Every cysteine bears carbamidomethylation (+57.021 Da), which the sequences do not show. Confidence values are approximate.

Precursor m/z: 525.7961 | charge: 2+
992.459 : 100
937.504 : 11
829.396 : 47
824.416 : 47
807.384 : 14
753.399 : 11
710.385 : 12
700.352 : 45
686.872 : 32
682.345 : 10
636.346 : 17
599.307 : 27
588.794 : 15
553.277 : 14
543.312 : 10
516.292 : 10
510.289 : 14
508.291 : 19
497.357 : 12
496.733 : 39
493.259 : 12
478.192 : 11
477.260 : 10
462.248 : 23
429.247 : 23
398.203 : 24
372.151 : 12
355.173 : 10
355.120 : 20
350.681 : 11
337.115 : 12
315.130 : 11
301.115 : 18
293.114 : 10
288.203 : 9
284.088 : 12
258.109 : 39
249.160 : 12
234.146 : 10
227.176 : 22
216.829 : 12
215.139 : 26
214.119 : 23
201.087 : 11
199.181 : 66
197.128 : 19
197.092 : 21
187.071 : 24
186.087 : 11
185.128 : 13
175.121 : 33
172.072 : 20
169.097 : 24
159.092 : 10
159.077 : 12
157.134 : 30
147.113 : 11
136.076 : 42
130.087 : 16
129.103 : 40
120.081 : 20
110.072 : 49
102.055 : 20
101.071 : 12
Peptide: LLNAEYISK
Confidence in the match: firm
Runners-up: none close
Mods: none
Molecular formula: C48H79N11O15
Monoisotopic mass: 1049.5757 Da
Error: +1.8 ppm
Cleavages seen: 6 of 8
Source protein: Actin-binding LIM protein 2 (Ablim2, Q8BL65)
Protein positions: 186-194
Observed mass: 1049.578 Da
Assignments:
147.113,y1
234.146,y2
510.289,y4
710.385,y6
824.416,y7
937.504,y8
227.176,b2
129.103,y1-H2O
130.087,y1-NH3
493.259,y4-NH3
807.384,y7-NH3
199.181,a2
315.130,int. NAE
478.192,int. NAEY
102.055,immonium E
136.076,immonium Y
Probable second peptide in the scan: VNGEAIYETHTWR, charge 3, m/z 525.92; its peaks: y1 175.121, b2 214.119, y3 462.248, y4 599.307, y5 700.352, y6 829.396, y7 992.459

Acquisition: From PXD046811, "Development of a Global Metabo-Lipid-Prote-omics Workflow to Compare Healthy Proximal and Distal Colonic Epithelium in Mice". Sample origin: Mus musculus. The sample: genotype: wild type; health: healthy. The digestion used trypsin. MS2 spectra: HCD, acquired on Q Exactive HF-X.